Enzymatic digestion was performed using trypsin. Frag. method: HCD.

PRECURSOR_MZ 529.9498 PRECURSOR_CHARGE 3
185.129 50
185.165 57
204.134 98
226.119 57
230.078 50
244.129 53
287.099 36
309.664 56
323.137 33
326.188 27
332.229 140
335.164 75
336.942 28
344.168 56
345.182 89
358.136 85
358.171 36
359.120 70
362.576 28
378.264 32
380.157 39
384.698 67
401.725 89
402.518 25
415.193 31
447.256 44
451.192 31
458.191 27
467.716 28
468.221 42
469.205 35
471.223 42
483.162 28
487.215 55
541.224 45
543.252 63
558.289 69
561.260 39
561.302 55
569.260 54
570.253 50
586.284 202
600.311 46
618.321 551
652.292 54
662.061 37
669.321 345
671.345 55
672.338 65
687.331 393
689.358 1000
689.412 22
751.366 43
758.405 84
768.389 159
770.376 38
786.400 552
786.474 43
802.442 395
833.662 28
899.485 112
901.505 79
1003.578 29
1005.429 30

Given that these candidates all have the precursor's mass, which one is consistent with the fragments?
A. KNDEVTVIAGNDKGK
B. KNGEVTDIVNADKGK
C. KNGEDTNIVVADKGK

Answer: A, KNDEVTVIAGNDKGK.

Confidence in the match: 0.99
Fragment ions:
ion	m/z
int. IA	185.13
y2	204.13
b2-17	226.12
int. ND	230.08
int. DK	244.13
int. GND	287.10
y6^2	309.66
y3	332.23
b6-18^2	335.16
b6^2	344.17
y7^2	345.18
int. AGND	358.14
b3	358.17
int. NDE	359.12
b7-18^2	384.70
y8^2	401.73
int. GNDK	415.19
y4	447.26
int. NDEV	458.19
b4-18	469.21
b4	487.22
a5	558.29
y5	561.30
b5-17	569.26
b5	586.28
y6-18	600.31
y6	618.32
b6-18	669.32
y7-18	671.35
y7-17	672.34
b6	687.33
y7	689.36
a7	758.41
b7-18	768.39
b7	786.40
y8	802.44
b8	899.49
y9	901.51